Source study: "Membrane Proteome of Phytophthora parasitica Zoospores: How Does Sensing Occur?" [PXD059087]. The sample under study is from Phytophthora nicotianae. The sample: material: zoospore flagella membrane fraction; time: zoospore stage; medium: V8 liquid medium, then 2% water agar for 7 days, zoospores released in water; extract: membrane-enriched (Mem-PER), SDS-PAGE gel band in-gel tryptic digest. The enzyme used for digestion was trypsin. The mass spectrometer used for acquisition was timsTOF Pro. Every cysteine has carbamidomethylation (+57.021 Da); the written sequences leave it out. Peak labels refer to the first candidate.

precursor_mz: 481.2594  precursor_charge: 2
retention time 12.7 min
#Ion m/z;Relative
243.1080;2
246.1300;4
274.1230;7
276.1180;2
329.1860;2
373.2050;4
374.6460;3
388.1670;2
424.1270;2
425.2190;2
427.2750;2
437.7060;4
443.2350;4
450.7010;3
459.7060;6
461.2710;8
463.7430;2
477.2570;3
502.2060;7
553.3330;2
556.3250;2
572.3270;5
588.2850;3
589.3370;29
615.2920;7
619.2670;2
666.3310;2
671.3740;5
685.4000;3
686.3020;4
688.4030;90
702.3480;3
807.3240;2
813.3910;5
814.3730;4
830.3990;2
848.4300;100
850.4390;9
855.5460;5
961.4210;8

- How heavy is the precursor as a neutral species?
  From (m/z − 1.00728) × 2 we get 960.504 Da.

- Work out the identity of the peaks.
  m/z 243.1080: internal-QN
m/z 246.1300: a2
m/z 274.1230: b2
m/z 388.1670: internal-CVQ
m/z 461.2710: y4
m/z 502.2060: internal-CVQN
m/z 589.3370: y5
m/z 615.2920: b5
m/z 671.3740: y6-17
m/z 688.4030: y6
m/z 848.4300: y7

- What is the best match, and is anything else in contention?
  ICVQNLSK 99%

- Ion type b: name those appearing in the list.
  b2 and b5.